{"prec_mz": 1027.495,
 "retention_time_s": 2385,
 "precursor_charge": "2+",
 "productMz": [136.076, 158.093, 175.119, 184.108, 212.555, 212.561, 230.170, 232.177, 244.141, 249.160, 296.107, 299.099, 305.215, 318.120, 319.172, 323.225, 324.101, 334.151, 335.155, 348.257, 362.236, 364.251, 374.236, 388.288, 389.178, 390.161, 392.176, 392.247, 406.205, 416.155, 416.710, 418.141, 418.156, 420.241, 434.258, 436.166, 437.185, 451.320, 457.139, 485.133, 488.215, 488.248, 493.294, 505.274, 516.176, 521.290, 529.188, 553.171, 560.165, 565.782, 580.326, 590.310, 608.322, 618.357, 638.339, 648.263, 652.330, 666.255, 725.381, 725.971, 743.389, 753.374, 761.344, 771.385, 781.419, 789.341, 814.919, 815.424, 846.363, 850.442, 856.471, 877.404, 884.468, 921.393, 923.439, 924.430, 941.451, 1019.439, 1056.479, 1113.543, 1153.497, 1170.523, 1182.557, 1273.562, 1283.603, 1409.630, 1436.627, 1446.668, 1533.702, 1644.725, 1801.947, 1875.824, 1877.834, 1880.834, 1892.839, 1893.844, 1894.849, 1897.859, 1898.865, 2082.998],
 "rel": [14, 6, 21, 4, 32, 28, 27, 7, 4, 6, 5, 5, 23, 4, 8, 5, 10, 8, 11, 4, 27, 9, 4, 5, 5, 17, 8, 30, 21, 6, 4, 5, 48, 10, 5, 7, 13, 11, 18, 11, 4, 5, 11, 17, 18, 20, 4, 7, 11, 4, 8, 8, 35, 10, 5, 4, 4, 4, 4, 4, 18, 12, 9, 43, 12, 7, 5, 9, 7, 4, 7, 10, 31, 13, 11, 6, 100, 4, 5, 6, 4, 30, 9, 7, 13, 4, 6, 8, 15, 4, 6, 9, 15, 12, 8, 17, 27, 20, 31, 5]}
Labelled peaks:
| m/z | ion |
|---|---|
| 175.119 | y1 |
| 319.172 | y3 |
| 406.205 | y4 |
| 505.274 | y5 |
| 618.357 | y6 |
| 781.419 | y7 |
| 941.451 | y8 |
| 1056.479 | y9 |
| 1170.523 | y11 |
| 1283.603 | y12 |
| 1446.668 | y13 |
| 1533.702 | y14 |
| 392.247 | b1 |
| 521.290 | b2 |
| 608.322 | b3 |
| 771.385 | b4 |
| 884.468 | b5 |
| 1113.543 | b8 |
| 1273.562 | b9 |
| 1436.627 | b10 |
| 158.093 | y1-NH3 |
| 244.141 | y2-H2O |
| 389.178 | y4-NH3 |
| 488.248 | y5-NH3 |
| 923.439 | y8-H2O |
| 924.430 | y8-NH3 |
| 1153.497 | y11-NH3 |
| 1644.725 | y15-H2O |
| 590.310 | b3-H2O |
| 753.374 | b4-H2O |
| 364.251 | a1 |
| 493.294 | a2 |
| 580.326 | a3 |
| 743.389 | a4 |
| 856.471 | a5 |
| 296.107 | int(C[Carbamidomethyl]Y-CO) |
| 324.101 | int(C[Carbamidomethyl]Y) |
| 437.185 | int(C[Carbamidomethyl]YI) |
| 136.076 | imm. Y |
| 305.215 | tag ion |
Peptide call: [TMTpro]-SESYIGGDC[Carbamidomethyl]YIVSGSR
Probability correct: 99%
Alternative assignments: n/a
Matched intensity: 50% | Bond coverage: 13 of 15 | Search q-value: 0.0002 | Protein match: Neurobeachin (Nbea, A0A8I6AP41) | Location: 2739-2754 | Taxon: Rattus norvegicus | Residues whose order the peaks leave open: G14-S15

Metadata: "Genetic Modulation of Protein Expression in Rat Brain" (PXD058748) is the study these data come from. The analysed material came from Rattus norvegicus. Conditions of this sample: material: whole brain. The protease here was trypsin. Instrument: Orbitrap Fusion; fragmentation: HCD.